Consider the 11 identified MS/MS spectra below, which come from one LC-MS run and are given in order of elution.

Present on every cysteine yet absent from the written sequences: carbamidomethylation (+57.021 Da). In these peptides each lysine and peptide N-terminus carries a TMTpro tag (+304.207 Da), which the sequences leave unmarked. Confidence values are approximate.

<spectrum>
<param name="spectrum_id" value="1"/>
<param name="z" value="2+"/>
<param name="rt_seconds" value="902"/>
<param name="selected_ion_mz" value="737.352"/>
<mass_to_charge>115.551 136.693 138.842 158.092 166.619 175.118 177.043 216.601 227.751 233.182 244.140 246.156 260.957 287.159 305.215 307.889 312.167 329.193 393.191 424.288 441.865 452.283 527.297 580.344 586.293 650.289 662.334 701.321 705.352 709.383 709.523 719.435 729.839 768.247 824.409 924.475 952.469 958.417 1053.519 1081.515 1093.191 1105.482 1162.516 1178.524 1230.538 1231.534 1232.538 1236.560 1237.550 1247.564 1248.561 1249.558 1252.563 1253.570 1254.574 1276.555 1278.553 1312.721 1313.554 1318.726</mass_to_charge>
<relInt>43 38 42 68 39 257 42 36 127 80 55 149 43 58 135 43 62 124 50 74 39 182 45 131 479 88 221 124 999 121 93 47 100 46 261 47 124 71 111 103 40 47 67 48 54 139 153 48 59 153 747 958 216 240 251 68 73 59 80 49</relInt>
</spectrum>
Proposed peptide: FQEDQEM[Oxidation]AR
Estimated confidence: 0.99
Molecular formula: C55[13C]7H97N15[15N]2O22S; Explained intensity: 43%; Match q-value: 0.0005; Protein: Ribosome quality control complex subunit TCF25 (TCF25, Q9BQ70); Residues: 298-306
Peak assignments: y1 (175.118), y2 (246.156), y3 (393.191), y5 (650.289), b1 (452.283), b2 (580.344), b3 (709.383), b4 (824.409), b5 (952.469), b6 (1081.515), y1-NH3 (158.092), y3-CH4SO (329.193), y5-CH4SO (586.293), y6-CH4SO (701.321), y8-CH4SO (958.417), a1 (424.288), a5 (924.475), a6 (1053.519), precursor-CH4SO^2 (705.352), cleaved tag (305.215)

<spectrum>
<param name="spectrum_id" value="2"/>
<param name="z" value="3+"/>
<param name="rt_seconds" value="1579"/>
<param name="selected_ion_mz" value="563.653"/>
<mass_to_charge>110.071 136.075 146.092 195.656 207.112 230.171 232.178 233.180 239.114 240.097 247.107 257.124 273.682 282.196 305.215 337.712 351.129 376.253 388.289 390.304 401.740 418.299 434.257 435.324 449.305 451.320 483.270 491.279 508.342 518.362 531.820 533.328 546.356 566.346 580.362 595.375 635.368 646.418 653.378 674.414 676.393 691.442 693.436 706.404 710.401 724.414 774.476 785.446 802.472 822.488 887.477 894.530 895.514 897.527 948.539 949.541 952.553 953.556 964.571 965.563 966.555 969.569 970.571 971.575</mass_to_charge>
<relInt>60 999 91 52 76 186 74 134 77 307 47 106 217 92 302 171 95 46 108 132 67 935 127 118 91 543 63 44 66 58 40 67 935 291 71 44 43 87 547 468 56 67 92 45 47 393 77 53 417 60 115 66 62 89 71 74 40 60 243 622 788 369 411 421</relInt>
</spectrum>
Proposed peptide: LQQQYASDK
Estimated confidence: 0.99
Molecular formula: C62[13C]14H123N15[15N]4O23; Explained intensity: 51%; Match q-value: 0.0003; Protein: Microtubule cross-linking factor 1 (MTCL1, Q9Y4B5); Residues: 1163-1171
Peak assignments: y1 (451.320), y2 (566.346), y3 (653.378), y4 (724.414), y5 (887.477), b1 (418.299), b2 (546.356), b3 (674.414), b4 (802.472), y3-H2O (635.368), y4-H2O (706.404), b4-NH3 (785.446), a1 (390.304), a2 (518.362), a3 (646.418), a4 (774.476), internal-QQ (257.124), imm. Y (136.075), cleaved tag (305.215)

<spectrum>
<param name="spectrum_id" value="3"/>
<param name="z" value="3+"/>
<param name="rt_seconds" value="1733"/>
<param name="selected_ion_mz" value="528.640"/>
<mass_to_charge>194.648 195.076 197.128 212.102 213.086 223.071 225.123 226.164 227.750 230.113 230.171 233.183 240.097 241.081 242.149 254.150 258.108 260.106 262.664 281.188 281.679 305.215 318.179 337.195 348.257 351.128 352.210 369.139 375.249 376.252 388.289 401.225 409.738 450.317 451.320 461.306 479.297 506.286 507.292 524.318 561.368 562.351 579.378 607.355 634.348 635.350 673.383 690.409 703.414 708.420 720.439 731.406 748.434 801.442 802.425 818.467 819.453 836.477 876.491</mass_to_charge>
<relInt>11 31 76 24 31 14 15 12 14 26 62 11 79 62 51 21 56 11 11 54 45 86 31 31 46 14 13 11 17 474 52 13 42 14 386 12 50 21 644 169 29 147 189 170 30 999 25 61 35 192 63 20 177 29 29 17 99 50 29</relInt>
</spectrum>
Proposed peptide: AMQIQEQK
Estimated confidence: 0.99
Molecular formula: C56[13C]14H120N14[15N]4O20S; Explained intensity: 81%; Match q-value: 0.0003; Protein: Structural maintenance of chromosomes protein 4 (SMC4, Q9NTJ3); Residues: 790-797
Peak assignments: y1 (451.320), y1^2 (226.164), y2 (579.378), y3 (708.420), y4 (836.477), b1 (376.252), b2 (507.292), b3 (635.350), b4 (748.434), b5 (876.491), y2-H2O (561.368), y2-NH3 (562.351), y2-NH3^2 (281.679), y3-H2O (690.409), y4-H2O (818.467), y4-NH3 (819.453), y4-H2O^2 (409.738), b4-NH3 (731.406), a1 (348.257), a2 (479.297), a3 (607.355), a4 (720.439), internal-QE-CO (230.113), internal-QE-H2O (240.097), internal-QI (242.149), internal-QE (258.108), internal-MQ (260.106), cleaved tag (305.215)

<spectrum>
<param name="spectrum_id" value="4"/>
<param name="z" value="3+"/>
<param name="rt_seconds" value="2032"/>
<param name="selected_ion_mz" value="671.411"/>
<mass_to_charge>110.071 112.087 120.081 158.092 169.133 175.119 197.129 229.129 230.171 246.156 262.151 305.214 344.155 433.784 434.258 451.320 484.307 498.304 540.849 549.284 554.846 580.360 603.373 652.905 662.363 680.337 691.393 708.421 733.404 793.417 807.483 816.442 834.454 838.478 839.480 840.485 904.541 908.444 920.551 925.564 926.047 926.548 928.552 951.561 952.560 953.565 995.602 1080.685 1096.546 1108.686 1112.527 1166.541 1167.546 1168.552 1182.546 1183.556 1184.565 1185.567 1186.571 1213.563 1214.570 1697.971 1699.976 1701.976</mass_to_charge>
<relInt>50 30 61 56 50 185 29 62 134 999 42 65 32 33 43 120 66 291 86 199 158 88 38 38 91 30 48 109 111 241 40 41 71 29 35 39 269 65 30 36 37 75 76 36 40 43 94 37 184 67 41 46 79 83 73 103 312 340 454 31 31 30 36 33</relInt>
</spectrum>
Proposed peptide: KEEIPVQEK
Estimated confidence: 0.99
Molecular formula: C72[13C]21H157N15[15N]6O26; Explained intensity: 23%; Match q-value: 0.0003; Protein: RAD51-associated protein 1 (RAD51AP1, Q96B01); Residues: 57-65
Peak assignments: y1 (451.320), y2 (580.360), y3 (708.421), y4 (807.483), y5 (904.541), b2^2 (433.784), b3 (995.602), b3^2 (498.304), b4 (1108.686), b4^2 (554.846), b5^2 (603.373), b6^2 (652.905), y3-NH3 (691.393), a4 (1080.685), cleaved tag (305.214)

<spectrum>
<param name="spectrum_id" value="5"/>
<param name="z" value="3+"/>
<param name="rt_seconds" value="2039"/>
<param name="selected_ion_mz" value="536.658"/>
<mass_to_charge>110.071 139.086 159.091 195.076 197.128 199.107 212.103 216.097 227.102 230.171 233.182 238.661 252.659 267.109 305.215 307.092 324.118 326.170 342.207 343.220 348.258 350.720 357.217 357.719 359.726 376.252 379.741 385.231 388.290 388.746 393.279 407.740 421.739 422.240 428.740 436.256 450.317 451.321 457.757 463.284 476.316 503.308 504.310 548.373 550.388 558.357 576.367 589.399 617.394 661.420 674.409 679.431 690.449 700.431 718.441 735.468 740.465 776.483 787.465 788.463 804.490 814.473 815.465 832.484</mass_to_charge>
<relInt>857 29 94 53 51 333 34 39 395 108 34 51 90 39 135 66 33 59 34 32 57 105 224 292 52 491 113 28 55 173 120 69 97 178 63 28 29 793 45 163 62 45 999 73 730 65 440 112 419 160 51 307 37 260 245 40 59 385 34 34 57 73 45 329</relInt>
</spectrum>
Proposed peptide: AQLTNPEVK
Estimated confidence: 0.99
Molecular formula: C59[13C]14H124N14[15N]4O21; Explained intensity: 63%; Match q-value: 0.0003; Protein: Plexin-A1 (PLXNA1, Q9UIW2); Residues: 1033-1041
Peak assignments: y1 (451.321), y2 (550.388), y3 (679.431), y4 (776.483), y4^2 (388.746), b1 (376.252), b2 (504.310), b3 (617.394), b4 (718.441), b5 (832.484), y3-H2O (661.420), y4-H2O^2 (379.741), b4-H2O (700.431), b5-H2O (814.473), b5-NH3 (815.465), a1 (348.258), a2 (476.316), a3 (589.399), a4 (690.449), precursor^2 (804.490), internal-PE-CO (199.107), internal-NP (212.103), internal-TN (216.097), internal-PE (227.102), internal-PEV (326.170), cleaved tag (305.215)

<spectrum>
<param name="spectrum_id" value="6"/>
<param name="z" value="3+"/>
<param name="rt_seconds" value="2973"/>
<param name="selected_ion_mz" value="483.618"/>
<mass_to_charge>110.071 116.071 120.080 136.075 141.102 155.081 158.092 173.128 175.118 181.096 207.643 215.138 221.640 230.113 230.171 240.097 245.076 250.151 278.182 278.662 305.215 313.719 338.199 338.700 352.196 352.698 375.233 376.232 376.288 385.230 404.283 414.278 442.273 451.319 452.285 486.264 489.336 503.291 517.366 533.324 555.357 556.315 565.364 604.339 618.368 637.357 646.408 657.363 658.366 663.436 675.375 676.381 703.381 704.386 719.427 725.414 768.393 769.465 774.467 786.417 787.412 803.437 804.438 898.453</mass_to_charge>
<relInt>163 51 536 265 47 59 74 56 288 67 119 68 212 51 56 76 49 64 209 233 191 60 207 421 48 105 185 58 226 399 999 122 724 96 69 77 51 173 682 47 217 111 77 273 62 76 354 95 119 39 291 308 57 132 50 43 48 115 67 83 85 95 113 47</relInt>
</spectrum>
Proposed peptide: VLEQATQSLR
Estimated confidence: 0.99
Molecular formula: C56[13C]7H110N16[15N]2O20; Explained intensity: 39%; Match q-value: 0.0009; Protein: Dymeclin (DYM, Q7RTS9); Residues: 499-508
Peak assignments: y1 (175.118), y3 (375.233), y4 (503.291), y5 (604.339), y6 (675.375), y7 (803.437), b1 (404.283), b2 (517.366), b3 (646.408), b4 (774.467), y1-NH3 (158.092), y4-NH3 (486.264), y6-H2O (657.363), y7-NH3 (786.417), a1 (376.288), cleaved tag (305.215)

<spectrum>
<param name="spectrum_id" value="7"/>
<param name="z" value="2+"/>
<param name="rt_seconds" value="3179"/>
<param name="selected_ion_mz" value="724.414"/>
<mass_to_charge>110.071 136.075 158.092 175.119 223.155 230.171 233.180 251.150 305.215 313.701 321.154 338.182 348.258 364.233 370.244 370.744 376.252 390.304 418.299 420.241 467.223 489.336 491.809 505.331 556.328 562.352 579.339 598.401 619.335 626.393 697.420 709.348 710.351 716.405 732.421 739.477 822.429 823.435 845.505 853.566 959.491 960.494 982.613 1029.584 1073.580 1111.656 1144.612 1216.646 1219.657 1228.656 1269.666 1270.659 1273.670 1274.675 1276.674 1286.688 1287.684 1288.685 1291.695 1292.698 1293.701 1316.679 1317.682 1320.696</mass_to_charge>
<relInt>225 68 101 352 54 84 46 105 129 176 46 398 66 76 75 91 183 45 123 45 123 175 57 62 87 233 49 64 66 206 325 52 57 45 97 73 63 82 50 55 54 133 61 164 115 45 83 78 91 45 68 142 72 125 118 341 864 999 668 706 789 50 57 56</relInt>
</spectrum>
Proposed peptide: ALHLLEEYR
Estimated confidence: 0.99
Molecular formula: C60[13C]7H107N15[15N]2O18; Explained intensity: 24%; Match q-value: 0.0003; Protein: Disks large homolog 1 (DLG1, Q12959); Residues: 11-19
Peak assignments: y1 (175.119), y2 (338.182), y3 (467.223), y5 (709.348), y6 (822.429), y7 (959.491), b1 (376.252), b2 (489.336), b3 (626.393), b4 (739.477), b4^2 (370.244), y1-NH3 (158.092), y2-NH3 (321.154), a1 (348.258), a3 (598.401), internal-LHL (364.233), imm. H (110.071), imm. Y (136.075), cleaved tag (305.215)

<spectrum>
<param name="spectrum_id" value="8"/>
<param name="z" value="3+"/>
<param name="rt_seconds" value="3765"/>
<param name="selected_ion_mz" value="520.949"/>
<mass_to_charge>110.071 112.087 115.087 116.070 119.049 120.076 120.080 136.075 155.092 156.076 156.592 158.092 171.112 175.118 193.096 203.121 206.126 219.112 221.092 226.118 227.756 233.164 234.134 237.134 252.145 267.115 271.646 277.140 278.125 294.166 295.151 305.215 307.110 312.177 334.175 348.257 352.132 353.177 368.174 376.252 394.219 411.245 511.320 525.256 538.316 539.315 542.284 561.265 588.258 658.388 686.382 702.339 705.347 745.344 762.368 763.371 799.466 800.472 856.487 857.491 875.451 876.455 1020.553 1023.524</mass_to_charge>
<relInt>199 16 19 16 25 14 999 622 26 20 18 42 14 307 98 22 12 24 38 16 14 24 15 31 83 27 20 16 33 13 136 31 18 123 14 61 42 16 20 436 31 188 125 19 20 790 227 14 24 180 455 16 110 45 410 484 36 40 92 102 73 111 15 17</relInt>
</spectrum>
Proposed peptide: AYFLGYMVHR
Estimated confidence: 0.99
Molecular formula: C68[13C]7H110N16[15N]2O16S; Explained intensity: 83%; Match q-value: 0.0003; Protein: DNA-directed RNA polymerase II subunit RPB2 (POLR2B, P30876); Residues: 362-371
Peak assignments: y1 (175.118), y2 (312.177), y2^2 (156.592), y3 (411.245), y3^2 (206.126), y4 (542.284), y4^2 (271.646), y5 (705.347), y5^2 (353.177), y6 (762.368), y7 (875.451), b1 (376.252), b2 (539.315), b3 (686.382), b4 (799.466), b5 (856.487), y1-NH3 (158.092), y2-H2O (294.166), y2-NH3 (295.151), y3-NH3 (394.219), y4-NH3 (525.256), y6-NH3 (745.344), a1 (348.257), a2 (511.320), a3 (658.388), internal-LG (171.112), internal-GY-CO (193.096), internal-GY (221.092), internal-VH (237.134), internal-LGY (334.175), internal-GYM (352.132), internal-MVH (368.174), imm. H (110.071), imm. R-NH3 (112.087), imm. F (120.080), imm. Y (136.075), cleaved tag (305.215)

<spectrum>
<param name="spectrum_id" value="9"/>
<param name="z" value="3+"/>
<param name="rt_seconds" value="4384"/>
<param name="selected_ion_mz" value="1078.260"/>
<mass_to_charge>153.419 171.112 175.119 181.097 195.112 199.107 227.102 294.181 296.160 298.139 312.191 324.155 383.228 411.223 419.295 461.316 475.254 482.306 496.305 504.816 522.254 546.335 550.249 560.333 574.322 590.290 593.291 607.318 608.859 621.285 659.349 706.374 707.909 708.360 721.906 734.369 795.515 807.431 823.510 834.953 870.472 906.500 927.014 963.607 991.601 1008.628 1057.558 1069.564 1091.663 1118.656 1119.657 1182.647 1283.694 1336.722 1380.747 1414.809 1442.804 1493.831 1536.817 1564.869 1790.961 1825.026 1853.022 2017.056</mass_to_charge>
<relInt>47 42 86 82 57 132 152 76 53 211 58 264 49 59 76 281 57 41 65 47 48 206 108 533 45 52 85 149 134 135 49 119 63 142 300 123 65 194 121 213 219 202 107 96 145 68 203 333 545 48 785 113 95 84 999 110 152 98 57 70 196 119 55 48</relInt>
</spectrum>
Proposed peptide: RPPPAPAQPPEPEALPTIYVVTPTYAR
Estimated confidence: 0.99
Molecular formula: C144[13C]7H235N35[15N]2O41; Explained intensity: 88%; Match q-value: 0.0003; Protein: Galactosylgalactosylxylosylprotein 3-beta-glucuronosyltransferase 3 (B3GAT3, O94766); Residues: 60-86
Peak assignments: y1 (175.119), y5 (607.318), y6 (708.360), y7 (807.431), y8 (906.500), y9 (1069.564), y10 (1182.647), y11 (1283.694), y12 (1380.747), y13 (1493.831), y14 (1564.869), y16 (1790.961), y18 (2017.056), y19^2 (1057.558), b1 (461.316), b5 (823.510), b7 (991.601), b7^2 (496.305), b8 (1119.657), b8^2 (560.333), b9^2 (608.859), b11 (1442.804), b11^2 (721.906), b13^2 (834.953), b14^2 (870.472), b15 (1853.022), b15^2 (927.014), y5-NH3 (590.290), a5 (795.515), a7 (963.607), a8 (1091.663), a11 (1414.809), a15 (1825.026), internal-PT-CO (171.112), internal-PT-H2O (181.097), internal-PP (195.112), internal-PT (199.107), internal-PE (227.102), internal-LPT-H2O (294.181), internal-PEA (298.139), internal-LPT (312.191), internal-PPE (324.155), internal-ALPT (383.228), internal-PEAL (411.223), internal-PTIY (475.254), internal-PPEPE (550.249), internal-PTIYV (574.322), internal-PPEPEA (621.285)

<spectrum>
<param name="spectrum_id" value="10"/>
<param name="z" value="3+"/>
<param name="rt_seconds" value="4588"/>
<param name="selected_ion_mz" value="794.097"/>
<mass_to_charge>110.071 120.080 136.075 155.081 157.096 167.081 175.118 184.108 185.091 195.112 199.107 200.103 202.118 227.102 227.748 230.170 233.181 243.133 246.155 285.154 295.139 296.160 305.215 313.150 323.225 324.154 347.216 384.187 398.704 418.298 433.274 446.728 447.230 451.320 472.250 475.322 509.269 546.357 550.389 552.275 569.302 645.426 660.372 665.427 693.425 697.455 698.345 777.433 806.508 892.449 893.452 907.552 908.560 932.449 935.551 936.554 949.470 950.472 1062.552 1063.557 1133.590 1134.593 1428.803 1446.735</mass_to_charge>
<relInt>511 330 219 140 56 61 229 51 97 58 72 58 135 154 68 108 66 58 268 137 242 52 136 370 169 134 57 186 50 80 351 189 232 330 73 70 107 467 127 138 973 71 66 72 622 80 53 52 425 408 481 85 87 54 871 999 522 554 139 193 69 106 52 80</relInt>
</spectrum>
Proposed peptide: QLFLEPSQALGPPEPPEAR
Estimated confidence: 0.99
Molecular formula: C102[13C]7H171N25[15N]2O32; Explained intensity: 73%; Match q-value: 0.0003; Protein: Pentatricopeptide repeat-containing protein 1, mitochondrial (PTCD1, O75127); Residues: 387-405
Peak assignments: y1 (175.118), y2 (246.155), y4 (472.250), y5 (569.302), y5^2 (285.154), y6 (698.345), y8 (892.449), y8^2 (446.728), y9 (949.470), y10 (1062.552), y11 (1133.590), b1 (433.274), b2 (546.357), b3 (693.425), b4 (806.508), b5 (935.551), y5-NH3 (552.275), y9-NH3 (932.449), a3 (665.427), a5 (907.552), internal-GP (155.081), internal-PS-CO (157.096), internal-PS-H2O (167.081), internal-PS (185.091), internal-PP (195.112), internal-EP-CO (199.107), internal-QA (200.103), internal-EP (227.102), internal-LE (243.133), internal-PSQ-H2O (295.139), internal-PSQ (313.150), internal-PPE (324.154), internal-PSQA (384.187), imm. F (120.080), cleaved tag (305.215), a5 M+1 (908.560), b5 M+1 (936.554), y9 M+1 (950.472)

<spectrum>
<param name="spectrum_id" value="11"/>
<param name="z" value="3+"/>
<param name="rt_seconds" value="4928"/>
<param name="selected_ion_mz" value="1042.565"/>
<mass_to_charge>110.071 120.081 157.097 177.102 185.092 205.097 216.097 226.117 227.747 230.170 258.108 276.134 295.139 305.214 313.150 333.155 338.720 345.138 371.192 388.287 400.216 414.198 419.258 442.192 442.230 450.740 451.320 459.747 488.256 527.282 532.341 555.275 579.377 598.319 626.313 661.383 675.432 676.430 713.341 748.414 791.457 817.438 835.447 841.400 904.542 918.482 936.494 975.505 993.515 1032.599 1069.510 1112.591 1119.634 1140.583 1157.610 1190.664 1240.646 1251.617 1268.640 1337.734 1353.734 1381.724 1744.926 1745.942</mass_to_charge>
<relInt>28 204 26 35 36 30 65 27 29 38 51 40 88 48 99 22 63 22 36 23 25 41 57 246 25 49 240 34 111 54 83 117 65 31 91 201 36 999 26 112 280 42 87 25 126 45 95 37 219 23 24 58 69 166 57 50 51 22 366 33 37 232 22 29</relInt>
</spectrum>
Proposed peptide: NLESSTGFQIPSQELASQIDPQK
Estimated confidence: 0.90
Molecular formula: C124[13C]14H223N31[15N]4O46; Explained intensity: 89%; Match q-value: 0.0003; Protein: Zinc finger protein 281 (ZNF281, Q9Y2X9); Residues: 796-818
Peak assignments: y1 (451.320), y2 (579.377), y3 (676.430), y3^2 (338.720), y4 (791.457), y5 (904.542), y6 (1032.599), y7 (1119.634), y8 (1190.664), y13 (1744.926), b1 (419.258), b2 (532.341), b3 (661.383), b4 (748.414), b5 (835.447), b6 (936.494), b7 (993.515), b8 (1140.583), b9 (1268.640), b10 (1381.724), b5-H2O (817.438), b6-H2O (918.482), b7-H2O (975.505), b9-NH3 (1251.617), a8 (1112.591), a9 (1240.646), a10 (1353.734), internal-PS-CO (157.097), internal-GF-CO (177.102), internal-PS (185.092), internal-GF (205.097), internal-SQ (216.097), internal-PQ (226.117), internal-QE (258.108), internal-FQ (276.134), internal-PSQ-H2O (295.139), internal-PSQ (313.150), internal-GFQ (333.155), internal-SQE (345.138), internal-QEL (371.192), internal-LASQ (400.216), internal-PSQE (442.192), internal-QELA (442.230), internal-PSQEL (555.275), internal-PSQELA (626.313), imm. F (120.081), cleaved tag (305.214), y13 M+1 (1745.942)

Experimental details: Taxon: Homo sapiens. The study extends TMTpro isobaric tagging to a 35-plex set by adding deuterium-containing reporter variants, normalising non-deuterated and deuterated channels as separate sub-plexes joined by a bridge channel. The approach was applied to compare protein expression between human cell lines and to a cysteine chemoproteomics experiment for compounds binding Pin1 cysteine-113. The sample: material: cells. Proteins were cut into peptides with trypsin. Fragmentation = HCD.